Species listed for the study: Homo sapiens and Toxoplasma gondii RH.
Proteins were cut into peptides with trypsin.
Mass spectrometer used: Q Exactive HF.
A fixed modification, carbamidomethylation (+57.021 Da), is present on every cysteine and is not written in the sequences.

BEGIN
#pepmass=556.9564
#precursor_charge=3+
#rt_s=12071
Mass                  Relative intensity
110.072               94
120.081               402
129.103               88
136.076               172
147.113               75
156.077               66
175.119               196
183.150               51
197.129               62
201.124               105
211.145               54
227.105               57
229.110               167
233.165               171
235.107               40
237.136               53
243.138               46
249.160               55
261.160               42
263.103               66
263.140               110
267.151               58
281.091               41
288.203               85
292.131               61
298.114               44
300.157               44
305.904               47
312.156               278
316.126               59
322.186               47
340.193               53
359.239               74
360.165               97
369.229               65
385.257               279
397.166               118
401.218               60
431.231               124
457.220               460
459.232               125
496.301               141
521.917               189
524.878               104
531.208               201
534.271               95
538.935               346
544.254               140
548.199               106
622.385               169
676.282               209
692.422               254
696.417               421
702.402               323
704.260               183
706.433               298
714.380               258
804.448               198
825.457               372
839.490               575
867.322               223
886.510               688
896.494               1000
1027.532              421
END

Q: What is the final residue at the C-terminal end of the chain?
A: Arginine, symbol R.

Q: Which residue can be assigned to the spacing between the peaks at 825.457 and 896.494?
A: The spacing comes out at 71.037. That corresponds to alanine (A), residue mass 71.037.

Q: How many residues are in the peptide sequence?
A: A total of 16 residues.

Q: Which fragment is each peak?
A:
175.119,y1+ +R
288.203,y2+ +L
359.239,y3+ +A
496.301,y4+ +H
696.417,y6+ +SI
825.457,y7+ +E
896.494,y8+ +A
1027.532,y9+ +M
316.126,b3+ +NNS
298.114,b3-H2O+
322.186,int(IHA)
110.072,immonium H

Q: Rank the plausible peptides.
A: NNSLAAAMAESIHALR
Assignment confidence: high

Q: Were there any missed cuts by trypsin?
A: Missed cleavages: none.